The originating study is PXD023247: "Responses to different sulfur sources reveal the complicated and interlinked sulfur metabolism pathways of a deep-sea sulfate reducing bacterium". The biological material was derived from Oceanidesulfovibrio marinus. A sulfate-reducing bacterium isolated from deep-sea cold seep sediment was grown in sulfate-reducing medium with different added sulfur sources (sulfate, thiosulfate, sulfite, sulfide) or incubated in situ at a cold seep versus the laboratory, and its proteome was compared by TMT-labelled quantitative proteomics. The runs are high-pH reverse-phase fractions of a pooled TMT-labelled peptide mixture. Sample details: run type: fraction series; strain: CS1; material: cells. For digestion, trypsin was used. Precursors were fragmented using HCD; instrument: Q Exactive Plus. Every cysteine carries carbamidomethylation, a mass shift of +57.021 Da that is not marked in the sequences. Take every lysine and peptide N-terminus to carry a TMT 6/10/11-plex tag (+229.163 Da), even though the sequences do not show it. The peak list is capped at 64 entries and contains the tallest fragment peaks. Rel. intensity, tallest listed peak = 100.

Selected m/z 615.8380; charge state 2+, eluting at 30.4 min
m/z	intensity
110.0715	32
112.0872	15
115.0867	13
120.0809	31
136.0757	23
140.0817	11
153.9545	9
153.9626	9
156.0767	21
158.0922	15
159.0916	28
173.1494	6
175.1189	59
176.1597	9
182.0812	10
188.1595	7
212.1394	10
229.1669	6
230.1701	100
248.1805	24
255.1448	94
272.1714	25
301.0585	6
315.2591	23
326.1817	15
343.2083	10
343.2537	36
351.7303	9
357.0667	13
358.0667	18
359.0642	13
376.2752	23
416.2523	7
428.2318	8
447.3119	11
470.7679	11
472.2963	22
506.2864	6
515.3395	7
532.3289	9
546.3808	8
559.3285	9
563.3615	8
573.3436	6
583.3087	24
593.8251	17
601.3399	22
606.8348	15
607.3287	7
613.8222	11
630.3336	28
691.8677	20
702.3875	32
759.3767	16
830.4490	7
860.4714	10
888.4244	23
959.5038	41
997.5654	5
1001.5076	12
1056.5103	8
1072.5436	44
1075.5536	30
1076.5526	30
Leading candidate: IEETWAPR, very high
Elemental formula: C53[13C]4H88N13[15N]O16
Precursor error: +0.6 ppm
Share of listed intensity explained: 51%
Bond coverage: 7 of 7
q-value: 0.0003
From protein: Cupin domain-containing protein (DQK91_14155, A0A6P1ZG01)
Taxon: Oceanidesulfovibrio marinus
Fragment ions:
immonium R-NH3	112.0872
y1-NH3	158.0922
immonium W	159.0916
y1	175.1189
intact tag	230.1701
y2-NH3	255.1448
y2	272.1714
a1	315.2591
y3-NH3	326.1817
y3	343.2083
b1	343.2537
b2	472.2963
a3	573.3436
b3	601.3399
precursor-H2O 2+	606.8348
precursor-NH3 2+	607.3287
y5	630.3336
b4	702.3875
y6	759.3767
y7	888.4244
b6	959.5038